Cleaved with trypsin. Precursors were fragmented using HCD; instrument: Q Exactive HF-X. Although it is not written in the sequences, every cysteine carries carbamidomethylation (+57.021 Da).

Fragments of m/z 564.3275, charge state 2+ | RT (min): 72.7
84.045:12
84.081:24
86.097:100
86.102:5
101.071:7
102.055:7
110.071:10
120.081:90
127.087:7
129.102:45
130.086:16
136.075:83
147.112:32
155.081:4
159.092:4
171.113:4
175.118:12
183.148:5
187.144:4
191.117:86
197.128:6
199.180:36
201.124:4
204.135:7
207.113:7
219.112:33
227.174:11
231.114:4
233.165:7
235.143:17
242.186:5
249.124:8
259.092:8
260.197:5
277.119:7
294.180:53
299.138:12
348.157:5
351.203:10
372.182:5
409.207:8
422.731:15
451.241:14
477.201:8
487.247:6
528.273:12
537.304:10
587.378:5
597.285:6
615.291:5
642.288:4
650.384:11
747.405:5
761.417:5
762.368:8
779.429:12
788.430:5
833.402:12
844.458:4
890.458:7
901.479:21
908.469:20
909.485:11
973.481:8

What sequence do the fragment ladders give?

From precursor m/z 564.3275 and charge 2+, the neutral mass comes to 1126.640 Da.

Here is the y series, read from the C-terminus and starting from water plus a proton (19.018):
y1 147.112: +128.094 = K
y2 260.197: +113.085 = L/I
y 587.378: +327.181 = an unread stretch
y 747.405: +160.027 = C(+57.02)
y 844.458: +97.053 = P
y 901.479: +57.021 = G
Going from the last y ion to the whole peptide (MH+): 226.17 = maybe L/I + L/I

That gives {226.17}GPC{327.181}LK; these steps do not settle the rest. Mass does not tell L from I, so L stands for either.

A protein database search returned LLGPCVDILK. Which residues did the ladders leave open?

- LL: calculated 226.168, observed 226.17
- VDI: calculated 327.179, observed 327.181
The whole peptide comes to 1126.642 Da, against 1126.640 measured.

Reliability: very strong, 99%
Annotation: 84.081 is imm(K-17), 86.097 is imm(L/I), 129.102 is y1-18, 130.086 is y1-17, 147.112 is y1, 199.180 is a2, 227.174 is b2, 242.186 is y2-18, 260.197 is y2, 422.731 is y7(2+), 451.241 is y8(2+), 587.378 is y5, 747.405 is y6, 844.458 is y7, 901.479 is y8